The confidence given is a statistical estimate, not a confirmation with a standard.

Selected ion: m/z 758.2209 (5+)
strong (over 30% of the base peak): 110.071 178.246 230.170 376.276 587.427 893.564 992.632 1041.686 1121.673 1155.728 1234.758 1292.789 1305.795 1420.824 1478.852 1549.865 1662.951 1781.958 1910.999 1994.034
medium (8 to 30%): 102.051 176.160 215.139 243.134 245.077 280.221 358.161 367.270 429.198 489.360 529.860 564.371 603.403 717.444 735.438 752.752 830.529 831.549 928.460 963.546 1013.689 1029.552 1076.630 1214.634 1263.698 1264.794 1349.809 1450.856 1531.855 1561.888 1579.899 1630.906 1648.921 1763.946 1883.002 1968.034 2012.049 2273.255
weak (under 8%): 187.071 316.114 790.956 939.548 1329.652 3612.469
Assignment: [+229.1629]-K[+229.1629]PFPINHGETSDETLLEDAIEVC[+57.0215]K[+229.1629]K[+229.1629] [very strong]
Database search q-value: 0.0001; Protein match: Ubiquitin carboxyl-terminal hydrolase isozyme L3 (UCHL3, P15374); Organism: Homo sapiens; Neutral mass: 3786.068 Da; Order not fixed by the main ion series: P2-F3, P4-I5, S11-D12
What each peak is: [(1155.728, "b6"), (1781.958, "b12"), (230.170, "intact tag"), (587.427, "b1"), (1121.673, "y5"), (1478.852, "b9"), (1549.865, "y9"), (110.071, "immonium H"), (1305.795, "y7"), (1420.824, "y8"), (992.632, "y4"), (1910.999, "b13"), (376.276, "y1"), (1041.686, "b5"), (893.564, "y3"), (1234.758, "y6"), (1994.034, "b14-H2O"), (1292.789, "b7"), (1662.951, "y10"), (831.549, "b3"), (1013.689, "a5"), (1763.946, "b12-H2O"), (1561.888, "b10-H2O"), (1264.794, "a7"), (1450.856, "a9"), (1579.899, "b10"), (1349.809, "b8"), (2012.049, "b14"), (358.161, "internal LED"), (245.077, "internal DE"), (1883.002, "a13"), (215.139, "internal TL"), (1648.921, "b11-H2O"), (243.134, "internal LE"), (1531.855, "y9-H2O"), (429.198, "internal LEDA"), (367.270, "y2^2+"), (316.114, "internal EDA"), (187.071, "internal GE")]

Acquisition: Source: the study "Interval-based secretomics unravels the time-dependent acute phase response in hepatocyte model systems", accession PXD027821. organism=Homo sapiens. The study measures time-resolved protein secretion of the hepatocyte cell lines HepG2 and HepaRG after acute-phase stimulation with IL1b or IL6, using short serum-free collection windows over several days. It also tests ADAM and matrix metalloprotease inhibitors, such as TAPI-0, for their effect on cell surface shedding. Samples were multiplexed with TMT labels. Sample conditions: material: secretome (cell culture supernatant). The proteins were cleaved with trypsin. Measured on Q Exactive.